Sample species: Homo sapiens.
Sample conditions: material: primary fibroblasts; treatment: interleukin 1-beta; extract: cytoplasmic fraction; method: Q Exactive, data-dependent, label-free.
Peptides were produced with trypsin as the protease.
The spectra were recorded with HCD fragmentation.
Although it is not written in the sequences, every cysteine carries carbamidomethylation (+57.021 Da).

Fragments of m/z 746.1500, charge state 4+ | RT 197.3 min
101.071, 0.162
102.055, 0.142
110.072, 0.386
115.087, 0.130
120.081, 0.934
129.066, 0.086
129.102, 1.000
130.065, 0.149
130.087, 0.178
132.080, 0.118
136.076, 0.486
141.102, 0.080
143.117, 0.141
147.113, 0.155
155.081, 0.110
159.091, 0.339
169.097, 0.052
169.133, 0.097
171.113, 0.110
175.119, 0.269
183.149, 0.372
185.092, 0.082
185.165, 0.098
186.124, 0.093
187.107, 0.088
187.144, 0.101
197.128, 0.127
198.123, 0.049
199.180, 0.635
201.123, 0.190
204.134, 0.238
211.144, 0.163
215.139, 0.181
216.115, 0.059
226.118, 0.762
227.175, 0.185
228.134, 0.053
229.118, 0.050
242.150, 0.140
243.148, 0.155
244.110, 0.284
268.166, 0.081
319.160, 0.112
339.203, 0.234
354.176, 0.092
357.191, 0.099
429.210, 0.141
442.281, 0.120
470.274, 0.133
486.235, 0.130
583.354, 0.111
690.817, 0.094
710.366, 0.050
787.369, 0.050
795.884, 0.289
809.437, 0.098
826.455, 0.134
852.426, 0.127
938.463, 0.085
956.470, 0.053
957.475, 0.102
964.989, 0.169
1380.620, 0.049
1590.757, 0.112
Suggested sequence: LLGWIQNKVPQLPITNFNRDWQDGK as its M+1 isotope - 70% or LLGWIQN[Deamidated]KVPQLPITNFNRDWQDGK - 15% or LLGWIQ[Deamidated]NKVPQLPITNFNRDWQDGK - 5%
Protein: Filamin-C (FLNC, Q14315); Position in protein: 165-189; Neutral mass: 2980.571 Da (M+1 peak)
Ion assignments, assuming the first: 101.07 -> immonium Q; 120.08 -> immonium F; 129.10 -> y1-H2O; 130.09 -> y1-NH3; 147.11 -> y1; 159.09 -> immonium W; 186.12 -> y2-H2O; 187.11 -> y2-NH3; 199.18 -> a2; 204.13 -> y2; 227.18 -> b2; 319.16 -> y3; 339.20 -> int. PQL; 357.19 -> int. LGW; 429.21 -> y4-H2O; 442.28 -> a4; 470.27 -> b4; 583.35 -> b5; 690.82 -> y11(2+); 787.37 -> y13-NH3(2+); 795.88 -> y13(2+); 852.43 -> y14(2+); 956.47 -> y16-NH3(2+); 964.99 -> y16(2+); 1380.62 -> y11; 1590.76 -> y13